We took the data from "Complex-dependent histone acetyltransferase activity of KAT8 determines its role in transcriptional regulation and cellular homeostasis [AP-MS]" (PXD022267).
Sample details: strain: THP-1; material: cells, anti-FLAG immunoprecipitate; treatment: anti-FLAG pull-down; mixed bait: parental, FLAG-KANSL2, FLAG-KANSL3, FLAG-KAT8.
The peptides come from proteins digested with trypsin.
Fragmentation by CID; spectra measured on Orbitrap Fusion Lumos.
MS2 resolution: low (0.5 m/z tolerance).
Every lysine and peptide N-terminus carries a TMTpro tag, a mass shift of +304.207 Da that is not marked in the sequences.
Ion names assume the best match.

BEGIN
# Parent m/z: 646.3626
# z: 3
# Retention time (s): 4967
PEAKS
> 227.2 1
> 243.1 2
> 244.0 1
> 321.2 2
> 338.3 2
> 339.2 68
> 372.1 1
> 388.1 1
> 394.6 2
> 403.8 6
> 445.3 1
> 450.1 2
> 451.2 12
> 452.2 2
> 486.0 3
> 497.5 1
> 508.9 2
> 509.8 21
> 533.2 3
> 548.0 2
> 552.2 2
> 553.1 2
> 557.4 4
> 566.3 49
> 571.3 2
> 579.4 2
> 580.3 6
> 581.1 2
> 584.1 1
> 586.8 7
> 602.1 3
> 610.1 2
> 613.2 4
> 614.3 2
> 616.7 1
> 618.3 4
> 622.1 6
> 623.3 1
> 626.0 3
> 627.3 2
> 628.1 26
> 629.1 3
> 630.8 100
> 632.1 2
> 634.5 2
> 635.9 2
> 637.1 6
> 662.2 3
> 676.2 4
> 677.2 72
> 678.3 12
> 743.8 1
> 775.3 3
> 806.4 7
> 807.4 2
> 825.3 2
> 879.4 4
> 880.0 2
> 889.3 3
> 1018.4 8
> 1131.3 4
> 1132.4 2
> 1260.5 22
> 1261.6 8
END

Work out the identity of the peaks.
339.2 is y3++, 403.8 is y4++, 451.2 is y1, 452.2 is y1 iso1, 509.8 is b6++, 533.2 is b2, 566.3 is b7++, 580.3 is y2, 581.1 is y2 iso1, 630.8 is b8++, 662.2 is b3, 677.2 is y3, 678.3 is y3 iso1, 775.3 is b4, 806.4 is y4, 807.4 is y4 iso1, 889.3 is b5, 1018.4 is b6, 1260.5 is b8, 1261.6 is b8 iso1

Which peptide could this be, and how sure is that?
EVELNELEPEK [99%]

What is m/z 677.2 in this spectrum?
What appears at m/z 677.2 is y3, namely the last 3 residues (PEK), charge 1+.

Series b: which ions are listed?
b2, b3, b4, b5, b6, b7 and b8.

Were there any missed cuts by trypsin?
Missed sites: 0.

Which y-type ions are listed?
y1, y2, y3 and y4.